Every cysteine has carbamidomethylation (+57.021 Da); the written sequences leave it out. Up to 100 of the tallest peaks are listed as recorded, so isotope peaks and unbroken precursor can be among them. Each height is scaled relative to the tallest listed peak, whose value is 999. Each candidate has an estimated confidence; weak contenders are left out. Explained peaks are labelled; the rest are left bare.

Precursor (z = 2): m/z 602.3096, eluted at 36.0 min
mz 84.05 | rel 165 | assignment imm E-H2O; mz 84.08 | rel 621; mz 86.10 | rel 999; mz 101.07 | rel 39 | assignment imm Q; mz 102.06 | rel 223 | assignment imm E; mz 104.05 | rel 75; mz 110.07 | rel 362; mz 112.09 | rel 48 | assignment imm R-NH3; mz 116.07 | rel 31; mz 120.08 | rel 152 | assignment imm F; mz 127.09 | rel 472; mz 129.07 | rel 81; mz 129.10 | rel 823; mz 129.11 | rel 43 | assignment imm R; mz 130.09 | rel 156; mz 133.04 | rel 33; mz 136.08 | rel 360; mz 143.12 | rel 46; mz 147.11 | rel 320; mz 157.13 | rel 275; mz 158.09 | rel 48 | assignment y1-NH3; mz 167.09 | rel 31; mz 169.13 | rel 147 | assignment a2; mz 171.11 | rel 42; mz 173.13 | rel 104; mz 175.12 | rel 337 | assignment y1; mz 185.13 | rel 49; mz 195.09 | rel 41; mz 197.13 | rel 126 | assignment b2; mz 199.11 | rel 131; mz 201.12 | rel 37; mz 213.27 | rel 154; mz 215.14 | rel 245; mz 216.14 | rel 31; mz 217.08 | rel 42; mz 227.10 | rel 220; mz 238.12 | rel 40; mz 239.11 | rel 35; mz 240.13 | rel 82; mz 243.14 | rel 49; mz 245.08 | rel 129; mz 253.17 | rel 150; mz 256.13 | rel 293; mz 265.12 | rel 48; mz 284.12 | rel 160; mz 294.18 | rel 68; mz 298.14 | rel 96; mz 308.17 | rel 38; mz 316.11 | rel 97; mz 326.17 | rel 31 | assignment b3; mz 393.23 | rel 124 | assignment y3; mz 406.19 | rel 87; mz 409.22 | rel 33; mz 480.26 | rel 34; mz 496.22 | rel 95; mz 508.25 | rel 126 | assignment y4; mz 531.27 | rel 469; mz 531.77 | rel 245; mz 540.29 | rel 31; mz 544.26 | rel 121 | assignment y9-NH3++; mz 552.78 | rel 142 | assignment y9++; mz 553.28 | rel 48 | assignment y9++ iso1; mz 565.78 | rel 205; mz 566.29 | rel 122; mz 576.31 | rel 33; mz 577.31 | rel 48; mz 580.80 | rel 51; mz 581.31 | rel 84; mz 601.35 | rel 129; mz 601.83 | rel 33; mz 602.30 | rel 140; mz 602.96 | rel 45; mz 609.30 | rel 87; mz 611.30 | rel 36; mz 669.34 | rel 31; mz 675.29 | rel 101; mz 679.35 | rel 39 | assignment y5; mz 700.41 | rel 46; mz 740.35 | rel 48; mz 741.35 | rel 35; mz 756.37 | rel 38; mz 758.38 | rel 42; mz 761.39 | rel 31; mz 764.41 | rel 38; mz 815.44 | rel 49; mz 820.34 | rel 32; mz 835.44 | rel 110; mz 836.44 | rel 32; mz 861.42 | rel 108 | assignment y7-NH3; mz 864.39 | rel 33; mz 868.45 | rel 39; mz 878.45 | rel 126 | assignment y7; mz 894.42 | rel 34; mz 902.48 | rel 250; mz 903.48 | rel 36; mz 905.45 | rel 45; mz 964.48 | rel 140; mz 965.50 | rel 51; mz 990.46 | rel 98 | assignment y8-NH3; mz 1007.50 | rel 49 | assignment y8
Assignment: VPEAQK(carb)DAFR (40%)

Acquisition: Source species: Dreissena polymorpha. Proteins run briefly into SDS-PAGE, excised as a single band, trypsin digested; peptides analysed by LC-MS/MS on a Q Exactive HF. The digesting enzyme was trypsin.